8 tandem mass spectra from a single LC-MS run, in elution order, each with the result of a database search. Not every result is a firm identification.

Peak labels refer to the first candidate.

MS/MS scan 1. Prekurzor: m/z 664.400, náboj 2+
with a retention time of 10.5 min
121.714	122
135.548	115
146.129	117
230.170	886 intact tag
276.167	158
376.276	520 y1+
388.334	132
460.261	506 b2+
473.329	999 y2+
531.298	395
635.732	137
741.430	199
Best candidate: (tmt)-ETPLQGPK(tmt)
Chance of being right: 0.90
Alternatives: nothing close
PTMs: a TMT 6/10/11-plex tag on the N-terminus and a TMT 6/10/11-plex tag on K8
Share of listed intensity explained: 68%

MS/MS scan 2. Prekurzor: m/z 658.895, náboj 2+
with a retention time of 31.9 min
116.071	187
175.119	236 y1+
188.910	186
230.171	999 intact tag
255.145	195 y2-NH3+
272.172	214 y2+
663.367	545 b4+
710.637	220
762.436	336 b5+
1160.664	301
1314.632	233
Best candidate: (tmt)-AAYQVVALPR
Chance of being right: 0.90
Alternatives: nothing close
PTMs: a TMT 6/10/11-plex tag on the N-terminus
Share of listed intensity explained: 69%

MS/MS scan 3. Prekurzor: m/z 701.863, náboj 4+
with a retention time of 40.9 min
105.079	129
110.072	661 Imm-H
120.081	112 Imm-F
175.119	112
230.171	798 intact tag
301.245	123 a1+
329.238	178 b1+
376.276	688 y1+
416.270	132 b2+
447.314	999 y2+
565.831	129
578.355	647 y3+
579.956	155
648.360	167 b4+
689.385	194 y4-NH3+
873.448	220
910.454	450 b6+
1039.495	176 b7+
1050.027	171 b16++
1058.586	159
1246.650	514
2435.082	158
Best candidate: (tmt)-VSMTFDEHPRPQTTLEQMAK(tmt)
Chance of being right: 0.90
Alternatives: nothing close
PTMs: a TMT 6/10/11-plex tag on the N-terminus and a TMT 6/10/11-plex tag on K20
Share of listed intensity explained: 78%

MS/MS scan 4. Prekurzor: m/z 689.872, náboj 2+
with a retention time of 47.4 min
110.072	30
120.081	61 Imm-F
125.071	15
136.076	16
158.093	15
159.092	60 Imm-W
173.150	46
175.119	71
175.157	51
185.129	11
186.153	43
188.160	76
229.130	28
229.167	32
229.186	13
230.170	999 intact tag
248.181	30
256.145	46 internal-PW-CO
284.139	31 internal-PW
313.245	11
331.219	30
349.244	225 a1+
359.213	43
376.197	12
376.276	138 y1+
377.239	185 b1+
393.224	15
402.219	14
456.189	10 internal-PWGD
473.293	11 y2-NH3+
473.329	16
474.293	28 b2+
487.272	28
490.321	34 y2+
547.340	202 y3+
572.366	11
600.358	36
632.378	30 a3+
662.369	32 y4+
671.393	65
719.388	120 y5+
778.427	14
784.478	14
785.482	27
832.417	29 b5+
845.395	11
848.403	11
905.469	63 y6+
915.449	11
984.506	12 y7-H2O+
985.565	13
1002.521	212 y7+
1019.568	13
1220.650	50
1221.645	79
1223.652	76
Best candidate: (tmt)-FPWGDGNK(tmt)
Chance of being right: 0.90
Alternatives: nothing close
PTMs: a TMT 6/10/11-plex tag on the N-terminus and a TMT 6/10/11-plex tag on K8
Share of listed intensity explained: 70%

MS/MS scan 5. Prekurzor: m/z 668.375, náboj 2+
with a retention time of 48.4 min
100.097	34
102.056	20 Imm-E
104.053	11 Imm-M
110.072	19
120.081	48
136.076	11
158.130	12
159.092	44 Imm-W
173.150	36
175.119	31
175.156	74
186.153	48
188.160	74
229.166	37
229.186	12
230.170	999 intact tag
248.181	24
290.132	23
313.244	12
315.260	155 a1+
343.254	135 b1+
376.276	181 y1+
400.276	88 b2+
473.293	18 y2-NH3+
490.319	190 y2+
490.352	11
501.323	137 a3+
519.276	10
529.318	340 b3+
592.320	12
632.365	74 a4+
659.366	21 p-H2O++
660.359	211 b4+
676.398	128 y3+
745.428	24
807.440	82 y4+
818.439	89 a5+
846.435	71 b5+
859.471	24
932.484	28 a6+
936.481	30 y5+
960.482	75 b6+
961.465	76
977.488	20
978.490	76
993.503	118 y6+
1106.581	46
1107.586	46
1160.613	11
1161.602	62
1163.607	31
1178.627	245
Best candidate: (tmt)-LGEMWNK(tmt)
Chance of being right: 0.99
Alternatives: nothing close
PTMs: a TMT 6/10/11-plex tag on the N-terminus and a TMT 6/10/11-plex tag on K7
Share of listed intensity explained: 73%

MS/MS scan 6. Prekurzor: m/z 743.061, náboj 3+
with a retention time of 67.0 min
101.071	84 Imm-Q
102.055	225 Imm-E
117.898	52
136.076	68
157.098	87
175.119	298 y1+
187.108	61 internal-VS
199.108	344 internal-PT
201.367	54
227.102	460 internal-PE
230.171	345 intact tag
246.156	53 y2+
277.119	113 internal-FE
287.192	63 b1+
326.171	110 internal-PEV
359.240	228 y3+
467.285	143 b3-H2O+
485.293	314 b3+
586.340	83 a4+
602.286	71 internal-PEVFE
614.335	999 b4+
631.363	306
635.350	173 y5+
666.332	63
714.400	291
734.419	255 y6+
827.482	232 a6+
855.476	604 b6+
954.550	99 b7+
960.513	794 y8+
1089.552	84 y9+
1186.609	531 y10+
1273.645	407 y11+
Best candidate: (tmt)-GPTEQLVSPEPEVFEIAR
Chance of being right: 0.99
Alternatives: nothing close
PTMs: a TMT 6/10/11-plex tag on the N-terminus
Share of listed intensity explained: 89%

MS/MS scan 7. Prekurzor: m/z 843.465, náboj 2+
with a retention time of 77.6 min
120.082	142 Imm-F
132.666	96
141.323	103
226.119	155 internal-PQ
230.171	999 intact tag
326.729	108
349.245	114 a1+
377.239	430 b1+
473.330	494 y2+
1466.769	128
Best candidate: (tmt)-FPQFSFTEPK(tmt)
Chance of being right: 0.60
Alternatives: anything else, 0.40

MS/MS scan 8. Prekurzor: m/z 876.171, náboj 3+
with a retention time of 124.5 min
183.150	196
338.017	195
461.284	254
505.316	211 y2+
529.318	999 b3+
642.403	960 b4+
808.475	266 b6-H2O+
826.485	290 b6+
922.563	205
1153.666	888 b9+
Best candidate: (tmt)-LADLPSLVDLVFVGNPLEEK(tmt)
Chance of being right: 0.90
Alternatives: nothing close
PTMs: a TMT 6/10/11-plex tag on the N-terminus and a TMT 6/10/11-plex tag on K20
Share of listed intensity explained: 81%

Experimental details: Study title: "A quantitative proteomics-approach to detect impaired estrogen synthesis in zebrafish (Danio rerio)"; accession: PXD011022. The sample is from Danio rerio. Proteins were cut into peptides with trypsin. MS used: Q Exactive.